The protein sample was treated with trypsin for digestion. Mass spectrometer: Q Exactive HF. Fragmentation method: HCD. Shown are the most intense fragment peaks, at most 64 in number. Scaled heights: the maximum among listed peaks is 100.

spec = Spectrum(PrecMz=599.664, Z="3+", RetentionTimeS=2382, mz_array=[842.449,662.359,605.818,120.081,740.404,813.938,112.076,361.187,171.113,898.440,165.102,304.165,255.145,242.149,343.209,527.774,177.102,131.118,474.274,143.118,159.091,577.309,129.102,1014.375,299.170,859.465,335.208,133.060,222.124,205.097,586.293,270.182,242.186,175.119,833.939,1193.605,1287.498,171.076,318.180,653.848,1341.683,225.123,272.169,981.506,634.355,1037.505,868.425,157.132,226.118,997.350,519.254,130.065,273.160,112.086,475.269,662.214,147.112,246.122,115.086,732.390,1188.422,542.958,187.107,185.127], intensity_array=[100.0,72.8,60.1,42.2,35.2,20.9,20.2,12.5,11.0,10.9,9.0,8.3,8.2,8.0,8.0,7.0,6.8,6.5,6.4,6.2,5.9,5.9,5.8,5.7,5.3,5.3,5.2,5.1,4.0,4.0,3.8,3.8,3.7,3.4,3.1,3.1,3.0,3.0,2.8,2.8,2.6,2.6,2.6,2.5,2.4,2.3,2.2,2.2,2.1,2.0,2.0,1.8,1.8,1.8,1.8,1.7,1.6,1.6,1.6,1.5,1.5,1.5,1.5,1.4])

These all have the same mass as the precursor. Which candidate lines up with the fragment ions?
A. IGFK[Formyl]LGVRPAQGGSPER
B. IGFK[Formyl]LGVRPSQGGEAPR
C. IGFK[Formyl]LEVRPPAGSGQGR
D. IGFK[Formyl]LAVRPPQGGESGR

IGFK[Formyl]LGVRPSQGGEAPR, labeled B. A count of matched b and y ions gives 13 for A, 15 for B, 9 for C and 9 for D.

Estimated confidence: 90%
Ions assigned: 175.119 is y1+ | 272.169 is y2+ | 343.209 is y3+ | 586.293 is y6+ | 898.440 is y9+ | 527.774 is y10++ | 577.309 is y11++ | 605.818 is y12++ | 662.359 is y13++ | 740.404 is y14++ | 813.938 is y15++ | 542.958 is y15+++ | 842.449 is y16++ | 171.113 is b2+ | 318.180 is b3+ | 474.274 is b4+ | 255.145 is y2-NH3+ | 1037.505 is y10-NH3+ | 519.254 is y10-NH3++ | 1193.605 is y12-NH3+ | 653.848 is y13-NH3++ | 833.939 is y16-NH3++ | 143.118 is a2+ | 177.102 is internal GF-CO | 205.097 is internal GF | 242.186 is internal K[Formyl]L-CO | 270.182 is internal K[Formyl]L | 304.165 is internal FK[Formyl] | 361.187 is internal GFK[Formyl] | 112.086 is immonium R-NH3 | 120.081 is immonium F